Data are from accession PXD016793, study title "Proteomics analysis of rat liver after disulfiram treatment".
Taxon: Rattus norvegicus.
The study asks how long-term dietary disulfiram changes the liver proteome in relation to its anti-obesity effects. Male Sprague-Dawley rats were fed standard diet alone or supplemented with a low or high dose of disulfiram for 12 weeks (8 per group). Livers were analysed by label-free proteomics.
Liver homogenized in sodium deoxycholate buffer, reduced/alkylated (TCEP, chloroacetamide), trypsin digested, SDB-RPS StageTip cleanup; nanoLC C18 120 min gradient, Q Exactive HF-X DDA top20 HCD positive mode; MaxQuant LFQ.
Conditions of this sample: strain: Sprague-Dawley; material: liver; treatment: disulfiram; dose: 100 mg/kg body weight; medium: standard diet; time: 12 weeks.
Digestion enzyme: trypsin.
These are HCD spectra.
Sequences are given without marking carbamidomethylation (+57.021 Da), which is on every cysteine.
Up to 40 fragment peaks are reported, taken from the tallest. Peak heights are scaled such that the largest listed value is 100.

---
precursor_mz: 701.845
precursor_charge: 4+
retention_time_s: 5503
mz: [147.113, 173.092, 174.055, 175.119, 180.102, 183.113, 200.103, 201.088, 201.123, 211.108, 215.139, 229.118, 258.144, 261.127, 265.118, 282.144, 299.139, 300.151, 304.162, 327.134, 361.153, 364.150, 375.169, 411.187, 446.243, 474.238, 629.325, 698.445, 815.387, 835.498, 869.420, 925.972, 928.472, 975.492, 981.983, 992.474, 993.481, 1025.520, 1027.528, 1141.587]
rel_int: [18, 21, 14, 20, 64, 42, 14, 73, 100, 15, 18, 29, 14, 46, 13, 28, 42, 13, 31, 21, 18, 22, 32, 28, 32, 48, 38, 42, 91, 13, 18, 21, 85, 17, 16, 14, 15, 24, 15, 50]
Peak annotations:
y(1) 147.11
a(2) 201.12
b(2)-H2O 211.11
b(2) 229.12
y(2)-H2O 258.14
b(3)-H2O 282.14
internal AEY 364.15
b(4)-H2O 411.19
y(6) 698.45
y(7) 835.50
y(16)++ 925.97
y(18)++ 1025.52
Peptide matches:
* EVAEYYAQNGNSAEKWEHPLVIEK	90%
Chemical formula: C126H186N32O41
Share of listed intensity explained: 28%
From protein: Acyl-CoA dehydrogenase family member 11 (Acad11, B3DMA2)
Residues: 399-422
Species: Rattus norvegicus
Neutral mass: 2803.351 Da
Another precursor seems to contribute: IM(ox)NVIGEPIDER (2+, m/z 701.36): y(1) 175.12, b(2) 261.13, y(2) 304.16, b(3) 375.17, b(4) 474.24, y(5) 629.33, y(7) 815.39, y(8) 928.47, y(10) 1141.59